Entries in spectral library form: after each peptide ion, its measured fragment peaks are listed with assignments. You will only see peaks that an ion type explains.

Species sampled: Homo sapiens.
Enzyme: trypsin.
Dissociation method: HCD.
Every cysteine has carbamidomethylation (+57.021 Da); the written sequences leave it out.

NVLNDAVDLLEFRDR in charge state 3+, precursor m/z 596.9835
[788.413, 100] <y13++>
[779.912, 8] <y13-NH3++>
[731.869, 40] <y12++>
[723.851, 4] <y12-NH3++ iso1>
[723.353, 3] <y12-NH3++>
[674.853, 5] <y11++>
[617.333, 22] <y10++>
[532.286, 3] <y8++>
[474.769, 24] <y7++>
[327.201, 4] <b3>
[310.178, 2] <b3-NH3>
[214.120, 17] <b2>
[186.124, 70] <a2>
[175.120, 16] <y1>
Posterior probability: 0.99

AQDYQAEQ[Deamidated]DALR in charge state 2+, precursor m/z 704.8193
[1209.539, 94] <y10>
[1192.517, 7] <y10-NH3>
[1191.529, 2] <y10-H2O>
[1094.510, 46] <y9>
[931.447, 52] <y8>
[914.420, 27] <y8-NH3>
[913.429, 16] <y8-H2O>
[803.389, 100] <y7>
[732.353, 46] <y6>
[605.266, 6] <y10++>
[603.311, 22] <y5>
[589.224, 4] <b5-NH3>
[539.248, 2] <y9-NH3++>
[478.195, 9] <b4>
[474.266, 15] <y4>
[461.169, 5] <b4-NH3>
[450.196, 10] <a4>
[407.157, 9] <internal-QDY>
[359.240, 29] <y3>
[315.130, 58] <b3>
[298.103, 16] <b3-NH3>
[297.120, 2] <b3-H2O>
[292.129, 7] <internal-YQ>
[288.203, 5] <y2>
[279.097, 5] <internal-DY>
[251.102, 10] <internal-DY-CO>
[244.092, 12] <internal-QD>
[200.103, 48] <b2>
[183.076, 27] <b2-NH3>
[175.119, 17] <y1>
[172.108, 3] <a2>
[136.076, 12] <immonium Y>
Posterior probability: 0.99